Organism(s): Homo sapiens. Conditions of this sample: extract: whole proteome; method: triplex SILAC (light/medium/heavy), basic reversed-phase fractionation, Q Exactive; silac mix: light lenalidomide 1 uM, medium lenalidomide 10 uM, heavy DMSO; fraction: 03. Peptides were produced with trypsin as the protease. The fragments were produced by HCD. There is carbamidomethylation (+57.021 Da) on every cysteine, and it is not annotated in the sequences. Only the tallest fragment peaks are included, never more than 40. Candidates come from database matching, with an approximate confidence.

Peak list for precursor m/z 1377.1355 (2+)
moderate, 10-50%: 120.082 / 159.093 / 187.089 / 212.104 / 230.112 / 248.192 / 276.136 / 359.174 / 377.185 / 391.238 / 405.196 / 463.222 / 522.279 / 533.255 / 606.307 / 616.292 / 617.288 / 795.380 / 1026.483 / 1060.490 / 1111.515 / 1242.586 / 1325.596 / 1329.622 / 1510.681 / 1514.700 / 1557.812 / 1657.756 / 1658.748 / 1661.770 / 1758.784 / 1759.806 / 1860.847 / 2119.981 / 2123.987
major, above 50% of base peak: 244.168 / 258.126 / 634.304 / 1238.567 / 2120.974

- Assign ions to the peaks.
  244.168 → y_2
391.238 → y_3
522.279 → y_4
1026.483 → y_9
1238.567 → y_11
1325.596 → y_12
1510.681 → y_14
1657.756 → y_15
1758.784 → y_16
2119.981 → y_19
1060.490 → y_19++
258.126 → b_2
405.196 → b_3
533.255 → b_4
634.304 → b_5
616.292 → b_5-H2O
606.307 → a_5
276.136 → FQ internal
359.174 → FQT-H2O internal
377.185 → FQT internal
463.222 → TPYT internal
120.082 → Imm-F
159.093 → Imm-W
1658.748 → y_15 isotope
2120.974 → y_19 isotope

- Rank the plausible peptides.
  AWFQTPYTTFGQSPDGCSTVMFPK (99%)

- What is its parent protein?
  Chromodomain Y-like protein (CDYL, Q9Y232), residues 469 to 492.

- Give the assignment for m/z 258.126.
  m/z 258.126 is due to b_2, that is, the first 2 residues (AW), charge 1+.

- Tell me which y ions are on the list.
  y2, y3, y4, y9, y11, y12, y14, y15, y16 and y19.